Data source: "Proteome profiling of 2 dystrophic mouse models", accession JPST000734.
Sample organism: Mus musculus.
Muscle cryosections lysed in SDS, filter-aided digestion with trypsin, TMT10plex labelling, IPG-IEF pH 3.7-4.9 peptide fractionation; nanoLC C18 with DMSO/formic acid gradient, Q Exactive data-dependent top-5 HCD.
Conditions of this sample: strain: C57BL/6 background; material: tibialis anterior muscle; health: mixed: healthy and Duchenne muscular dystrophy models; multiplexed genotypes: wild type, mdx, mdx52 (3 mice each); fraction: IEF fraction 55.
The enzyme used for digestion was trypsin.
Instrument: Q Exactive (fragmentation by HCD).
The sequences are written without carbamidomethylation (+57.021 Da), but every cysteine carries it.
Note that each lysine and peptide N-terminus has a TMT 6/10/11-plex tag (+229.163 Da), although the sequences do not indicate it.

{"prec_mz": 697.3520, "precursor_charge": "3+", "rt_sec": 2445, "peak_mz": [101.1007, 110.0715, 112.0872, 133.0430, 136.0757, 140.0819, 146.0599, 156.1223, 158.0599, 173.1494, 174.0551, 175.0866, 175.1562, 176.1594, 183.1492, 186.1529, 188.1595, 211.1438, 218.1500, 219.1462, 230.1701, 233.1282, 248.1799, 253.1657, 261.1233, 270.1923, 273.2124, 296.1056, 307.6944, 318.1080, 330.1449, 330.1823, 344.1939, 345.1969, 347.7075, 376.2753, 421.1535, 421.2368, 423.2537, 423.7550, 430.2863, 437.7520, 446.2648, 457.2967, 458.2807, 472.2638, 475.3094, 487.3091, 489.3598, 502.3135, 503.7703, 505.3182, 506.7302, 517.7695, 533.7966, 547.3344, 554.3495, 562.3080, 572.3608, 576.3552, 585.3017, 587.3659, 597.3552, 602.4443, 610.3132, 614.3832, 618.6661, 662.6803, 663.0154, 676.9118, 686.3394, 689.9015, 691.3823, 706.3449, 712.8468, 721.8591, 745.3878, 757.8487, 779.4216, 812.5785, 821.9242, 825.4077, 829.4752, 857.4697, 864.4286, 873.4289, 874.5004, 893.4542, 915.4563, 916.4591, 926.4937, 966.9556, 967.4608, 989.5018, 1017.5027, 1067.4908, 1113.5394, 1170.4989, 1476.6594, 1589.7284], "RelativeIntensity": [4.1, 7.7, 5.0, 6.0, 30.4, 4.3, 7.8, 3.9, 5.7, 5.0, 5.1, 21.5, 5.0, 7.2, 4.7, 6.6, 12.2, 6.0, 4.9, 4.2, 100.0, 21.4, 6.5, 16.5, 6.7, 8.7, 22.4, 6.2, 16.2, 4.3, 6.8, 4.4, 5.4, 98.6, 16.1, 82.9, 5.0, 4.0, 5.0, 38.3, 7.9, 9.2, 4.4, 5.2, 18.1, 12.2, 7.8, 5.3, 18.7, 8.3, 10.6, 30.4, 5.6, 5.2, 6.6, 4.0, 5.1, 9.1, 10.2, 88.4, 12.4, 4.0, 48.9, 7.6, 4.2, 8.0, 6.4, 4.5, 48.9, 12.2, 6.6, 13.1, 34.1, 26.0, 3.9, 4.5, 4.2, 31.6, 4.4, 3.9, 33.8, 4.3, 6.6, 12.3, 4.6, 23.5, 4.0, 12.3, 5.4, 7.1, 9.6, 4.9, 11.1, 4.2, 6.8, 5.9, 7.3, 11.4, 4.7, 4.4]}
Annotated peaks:
376.2753	y1
505.3182	y2
253.1657	y2^2
576.3552	y3
691.3823	y4
893.4542	y5
1476.6594	y9
873.4289	y11^2
345.1969	b1
458.2807	b2
614.3832	b3
307.6944	b3^2
874.5004	b5
437.7520	b5^2
517.7695	b6^2
757.8487	b9^2
487.3091	y2-H2O
864.4286	y11-H2O^2
597.3552	b3-NH3
347.7075	b4-NH3^2
857.4697	b5-NH3
1017.5027	b6-NH3
430.2863	a2
233.1282	internal PY-CO
261.1233	internal PY
270.1923	internal IR
318.1080	internal W[Oxidation]D
421.1535	internal PYC
112.0872	imm. R-NH3
133.0430	imm. C(cam)
136.0757	imm. Y
230.1701	intact tag
Top candidate: DIRPYCYW[Oxidation]DAEK
Conf.: highly likely, 90%
Modified residues: oxidation on W8 | Calculated mass: 2089.0345 Da | Precursor mass error: -0.1 ppm | Cleavages seen: 10 of 11 | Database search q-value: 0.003 | Protein: Aspartate aminotransferase, cytoplasmic (Got1, P05201) | Position in protein: 155-166 | Species: Mus musculus | Order taken from the database: P4-Y5